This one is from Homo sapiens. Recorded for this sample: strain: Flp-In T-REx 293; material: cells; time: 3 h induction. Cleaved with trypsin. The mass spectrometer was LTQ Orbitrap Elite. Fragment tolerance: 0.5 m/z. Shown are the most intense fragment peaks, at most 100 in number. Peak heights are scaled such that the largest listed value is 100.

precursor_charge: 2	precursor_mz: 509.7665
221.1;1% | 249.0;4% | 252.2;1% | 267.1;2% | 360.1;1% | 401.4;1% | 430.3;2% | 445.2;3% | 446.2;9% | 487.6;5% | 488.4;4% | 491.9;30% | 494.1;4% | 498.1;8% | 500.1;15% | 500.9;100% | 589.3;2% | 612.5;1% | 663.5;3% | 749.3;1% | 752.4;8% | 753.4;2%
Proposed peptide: EHYTVHTK[Label:2H(4)] (0.99)
Modifications: a SILAC label on K8; Error: +0.3 ppm; Intensity explained: 61%; Bond coverage: 5 of 7; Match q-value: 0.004; Neutral mass: 1017.518 Da
Fragment assignments: y2 (252.2), y4 (488.4), y5 (589.3), y6 (752.4), y7²⁺ (445.2), b2 (267.1), b2-H2O (249.0), b6-H2O (749.3), precursor-H2O²⁺ (500.9), y6+i (753.4)